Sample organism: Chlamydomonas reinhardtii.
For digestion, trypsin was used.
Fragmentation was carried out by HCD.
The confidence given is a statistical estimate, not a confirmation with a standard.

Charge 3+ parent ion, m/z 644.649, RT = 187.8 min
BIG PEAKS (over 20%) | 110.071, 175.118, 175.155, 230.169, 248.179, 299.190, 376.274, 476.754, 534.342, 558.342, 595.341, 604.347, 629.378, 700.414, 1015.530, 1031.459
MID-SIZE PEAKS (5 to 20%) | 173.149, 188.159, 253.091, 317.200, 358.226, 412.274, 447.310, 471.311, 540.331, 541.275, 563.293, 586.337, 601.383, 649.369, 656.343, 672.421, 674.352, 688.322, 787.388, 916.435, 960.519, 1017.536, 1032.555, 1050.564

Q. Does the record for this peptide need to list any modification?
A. Yes. To be listed: a TMT 6/10/11-plex tag on the N-terminus and oxidation on M11.

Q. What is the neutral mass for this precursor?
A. 1930.925 Da [(m/z − 1.00728) × 3].

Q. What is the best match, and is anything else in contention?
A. [+229.1629]-GALSAAHDEVM[+15.9949]TEAER
Est. probability: 99%

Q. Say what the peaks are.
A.
y(1)	175.12
b(2)	358.23
b(3)	471.31
b(4)	558.34
b(5)	629.38
b(6)	700.41
b(8)²⁺	476.75
b(9)²⁺	541.28
y(6)-CH4SO	688.32
y(7)-CH4SO	787.39
y(8)-CH4SO	916.44
y(9)-CH4SO	1031.46
b(4)-H2O	540.33
a(5)	601.38
a(6)	672.42
imm(H)	110.07
cleaved tag	230.17